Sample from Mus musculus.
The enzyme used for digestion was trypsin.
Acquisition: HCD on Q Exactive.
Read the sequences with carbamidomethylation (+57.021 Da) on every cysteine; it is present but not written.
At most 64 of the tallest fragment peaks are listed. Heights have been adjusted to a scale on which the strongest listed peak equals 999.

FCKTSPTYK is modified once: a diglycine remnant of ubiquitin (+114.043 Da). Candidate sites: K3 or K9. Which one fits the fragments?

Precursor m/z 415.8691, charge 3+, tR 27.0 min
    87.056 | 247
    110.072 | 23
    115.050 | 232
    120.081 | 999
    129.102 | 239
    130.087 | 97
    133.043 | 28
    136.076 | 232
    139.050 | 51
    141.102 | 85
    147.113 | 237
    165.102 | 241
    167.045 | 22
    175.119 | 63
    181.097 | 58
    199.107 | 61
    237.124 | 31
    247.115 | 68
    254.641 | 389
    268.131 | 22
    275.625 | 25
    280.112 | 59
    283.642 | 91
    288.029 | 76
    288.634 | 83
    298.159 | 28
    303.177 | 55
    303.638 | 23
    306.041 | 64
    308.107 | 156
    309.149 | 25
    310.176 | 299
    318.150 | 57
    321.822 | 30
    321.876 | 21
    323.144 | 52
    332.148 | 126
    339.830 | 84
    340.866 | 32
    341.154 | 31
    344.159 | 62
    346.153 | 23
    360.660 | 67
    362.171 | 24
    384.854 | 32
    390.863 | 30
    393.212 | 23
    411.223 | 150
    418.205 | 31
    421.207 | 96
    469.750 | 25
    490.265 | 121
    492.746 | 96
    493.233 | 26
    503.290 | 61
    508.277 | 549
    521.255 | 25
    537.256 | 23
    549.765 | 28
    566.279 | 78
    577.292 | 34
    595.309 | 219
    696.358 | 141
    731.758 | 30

The location is K3: FCK[GG]TSPTYK. Judged by y4++ at 254.641, y2 at 310.176 and y4 at 508.277, the fit is to K3 and not to K9.

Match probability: 99%
Fragment annotation: imm. F = 120.081 | y1-H2O = 129.102 | y1-NH3 = 130.087 | imm. C(cam) = 133.043 | imm. Y = 136.076 | y1 = 147.113 | internal-PT-H2O = 181.097 | internal-PT = 199.107 | y4++ = 254.641 | b3++ = 275.625 | a2 = 280.112 | y5++ = 298.159 | b2 = 308.107 | y2 = 310.176 | internal-PTY-H2O = 344.159 | b5-H2O++ = 360.660 | internal-PTY = 362.171 | y3-H2O = 393.212 | y3 = 411.223 | y7++ = 469.750 | y4-H2O = 490.265 | y4 = 508.277 | y8++ = 549.765 | y5-H2O = 577.292 | y5 = 595.309 | y6 = 696.358